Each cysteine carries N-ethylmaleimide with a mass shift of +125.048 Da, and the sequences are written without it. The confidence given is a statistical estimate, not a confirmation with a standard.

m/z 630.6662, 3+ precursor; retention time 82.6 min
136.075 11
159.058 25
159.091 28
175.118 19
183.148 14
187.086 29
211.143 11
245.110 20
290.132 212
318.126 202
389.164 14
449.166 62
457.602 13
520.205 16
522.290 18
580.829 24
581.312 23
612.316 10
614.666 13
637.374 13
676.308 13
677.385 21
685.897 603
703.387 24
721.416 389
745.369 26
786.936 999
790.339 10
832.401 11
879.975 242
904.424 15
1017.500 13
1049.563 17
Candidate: MWMAPLTTVGNLPFRR - 90%
Mods: none | Calculated mass: 1888.9804 Da | Precursor mass error: -1.9 ppm | Measured neutral mass: 1888.977 Da
Annotation:
m/z 175.118: y1
m/z 580.829: y10^2
m/z 637.374: y11^2
m/z 685.897: y12^2
m/z 721.416: y13^2
m/z 786.936: y14^2
m/z 879.975: y15^2
m/z 318.126: b2
m/z 449.166: b3
m/z 520.205: b4
m/z 677.385: y12-17^2
m/z 290.132: a2
m/z 183.148: internal PL-28
m/z 211.143: internal PL
m/z 389.164: internal WMA
m/z 159.091: Imm-W

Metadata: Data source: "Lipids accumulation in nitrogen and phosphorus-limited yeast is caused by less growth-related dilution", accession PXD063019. Species listed for the study: Yarrowia lipolytica and Rhodotorula toruloides. Experimental condition: strain: IFO0880; material: cells; method: label-free data-dependent acquisition, Orbitrap Fusion Lumos. Protein cleavage by trypsin. These are HCD spectra.